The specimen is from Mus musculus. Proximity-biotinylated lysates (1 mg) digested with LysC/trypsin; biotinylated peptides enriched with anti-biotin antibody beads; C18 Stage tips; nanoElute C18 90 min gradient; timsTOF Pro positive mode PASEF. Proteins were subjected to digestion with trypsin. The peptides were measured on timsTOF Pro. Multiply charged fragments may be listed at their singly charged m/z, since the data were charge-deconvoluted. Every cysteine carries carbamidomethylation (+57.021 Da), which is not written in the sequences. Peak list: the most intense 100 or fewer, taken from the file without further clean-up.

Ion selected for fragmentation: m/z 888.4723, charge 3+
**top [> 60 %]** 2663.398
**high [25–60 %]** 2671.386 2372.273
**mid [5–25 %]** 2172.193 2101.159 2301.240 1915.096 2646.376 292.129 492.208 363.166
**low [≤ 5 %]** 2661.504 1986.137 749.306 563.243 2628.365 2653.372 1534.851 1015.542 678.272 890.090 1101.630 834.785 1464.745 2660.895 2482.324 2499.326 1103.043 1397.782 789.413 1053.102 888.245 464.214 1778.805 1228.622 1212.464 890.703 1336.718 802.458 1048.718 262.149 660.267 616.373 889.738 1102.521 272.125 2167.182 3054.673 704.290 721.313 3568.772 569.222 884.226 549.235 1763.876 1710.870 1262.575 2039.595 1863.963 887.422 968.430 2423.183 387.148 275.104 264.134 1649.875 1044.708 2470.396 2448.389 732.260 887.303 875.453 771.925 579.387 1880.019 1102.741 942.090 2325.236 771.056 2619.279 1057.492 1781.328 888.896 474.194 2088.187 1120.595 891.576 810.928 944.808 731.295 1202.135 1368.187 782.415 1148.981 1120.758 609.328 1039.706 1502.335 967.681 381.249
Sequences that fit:
#1 YQAEADAPVALVVHIAPESVLIDSR [confident]
Theoretical neutral mass: 2662.3966 Da | Error: -0.6 ppm | Intensity explained: 67% | Source protein: Zinc phosphodiesterase ELAC protein 2 (Elac2, Q80Y81) | Position in protein: 325-349 | Protein's organism: Mus musculus
Annotation: 262.149 y2, 1015.542 y9, 1336.718 y12, 1534.851 y14, 1915.096 y18, 1986.137 y19, 2101.159 y20, 2172.193 y21, 2301.240 y22, 2372.273 y23, 292.129 b2, 363.166 b3, 492.208 b4, 563.243 b5, 678.272 b6, 749.306 b7, 1228.622 b12, 1464.745 b14, 789.413 b15^2, 2482.324 y24-18, 275.104 b2-17, 474.194 b4-18, 660.267 b6-18, 731.295 b7-18, 264.134 a2, 464.214 a4, 721.313 a7, 2663.398 p, 272.125 internal AEA, 381.249 internal PVAL, 387.148 internal AEAD, 579.387 internal PVALVV